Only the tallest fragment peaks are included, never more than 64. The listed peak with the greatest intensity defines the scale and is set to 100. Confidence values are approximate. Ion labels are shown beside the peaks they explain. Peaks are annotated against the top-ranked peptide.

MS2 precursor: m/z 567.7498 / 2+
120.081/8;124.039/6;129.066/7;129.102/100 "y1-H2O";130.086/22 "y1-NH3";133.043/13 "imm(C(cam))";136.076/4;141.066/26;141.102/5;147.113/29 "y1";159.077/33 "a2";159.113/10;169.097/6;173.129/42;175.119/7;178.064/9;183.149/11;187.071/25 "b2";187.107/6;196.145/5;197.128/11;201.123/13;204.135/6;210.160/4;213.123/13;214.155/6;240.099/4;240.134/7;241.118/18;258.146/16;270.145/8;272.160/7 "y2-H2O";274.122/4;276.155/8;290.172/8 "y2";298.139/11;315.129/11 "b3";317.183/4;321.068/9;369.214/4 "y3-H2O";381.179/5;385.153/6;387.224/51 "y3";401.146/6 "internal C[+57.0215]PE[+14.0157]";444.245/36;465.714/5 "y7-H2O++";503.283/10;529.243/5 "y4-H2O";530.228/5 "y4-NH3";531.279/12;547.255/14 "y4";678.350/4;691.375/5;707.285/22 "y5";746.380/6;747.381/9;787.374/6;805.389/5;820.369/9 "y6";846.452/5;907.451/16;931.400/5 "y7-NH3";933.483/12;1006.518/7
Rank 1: GEQIC[+57.0215]C[+57.0215]PE[+14.0157]K, very likely
Molecular formula: C45H75N13O17S2
Theoretical neutral mass: 1133.4845 Da
Error: +0.5 ppm
Cleavages seen: 7 of 8
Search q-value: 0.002
Source protein: Glycine reductase complex selenoprotein GrdB2 (grdB-2, Q73KU8)
Precursor neutral mass: 1133.485 Da
Order not shown by the fragments: G1-E2

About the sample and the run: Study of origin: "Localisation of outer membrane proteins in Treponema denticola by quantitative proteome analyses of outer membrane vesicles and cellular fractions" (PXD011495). The sample material stems from Treponema denticola ATCC 35405. Conditions of this sample: strain: ATCC 35405. Enzyme used for proteolysis: trypsin. The instrument in this experiment was Q Exactive.